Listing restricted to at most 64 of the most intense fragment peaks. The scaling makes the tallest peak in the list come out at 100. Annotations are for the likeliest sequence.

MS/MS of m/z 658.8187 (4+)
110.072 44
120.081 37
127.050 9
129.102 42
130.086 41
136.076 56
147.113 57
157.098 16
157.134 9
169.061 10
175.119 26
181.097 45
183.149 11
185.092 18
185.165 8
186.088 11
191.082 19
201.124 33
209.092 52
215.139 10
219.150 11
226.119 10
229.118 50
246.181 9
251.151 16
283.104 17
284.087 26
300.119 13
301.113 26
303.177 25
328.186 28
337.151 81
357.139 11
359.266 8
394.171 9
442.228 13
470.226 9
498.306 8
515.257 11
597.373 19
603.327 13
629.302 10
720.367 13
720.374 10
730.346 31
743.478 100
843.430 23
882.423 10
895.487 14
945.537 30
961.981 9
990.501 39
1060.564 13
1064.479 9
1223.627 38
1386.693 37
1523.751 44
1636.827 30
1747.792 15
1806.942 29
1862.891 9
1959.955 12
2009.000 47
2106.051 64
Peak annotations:
147.113  y1 +K
246.181  y2 +V
359.266  y3 +I
743.478  y6 +IRD
945.537  y8 +SD
1060.564  y9 +D
1223.627  y10 +Y
1386.693  y11 +Y
1523.751  y12 +H
1636.827  y13 +L
1806.942  y15 +GI
2009.000  y17 +SD
2106.051  y18 +P
129.102  y1-H2O
130.086  y1-NH3
209.092  b2-H2O
337.151  b3-H2O
394.171  b4-H2O
157.098  int. PS-CO
185.092  int. PS
186.088  int. QG
201.124  int. DI-CO
226.119  int. PQ
229.118  int. DI
251.151  int. LH
300.119  int. DPS
301.113  int. QGD
328.186  int. DIV
357.139  int. GDPS
470.226  int. PSDGI
498.306  int. IRDI
110.072  imm H
136.076  imm Y
Likeliest peptide: EPQGDPSDGILHYYDSDIRDIVK (prob. 99%)
PTMs: none | Formula: C115H174N30O41 | Mass error: +0.2 ppm | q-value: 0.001 | Neutral mass: 2631.246 Da

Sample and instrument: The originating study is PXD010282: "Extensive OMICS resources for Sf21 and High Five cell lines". The study covers Spodoptera frugiperda and Trichoplusia ni. The sample: strain: Sf21; material: cells; extract: tryptic peptides, high pH reversed-phase prefractionated; method: MaxQuant Andromeda peak list, HCD FTMS. Peptides were generated by digestion with trypsin. Fragments with a clear isotope pattern were recalculated as singly charged ions.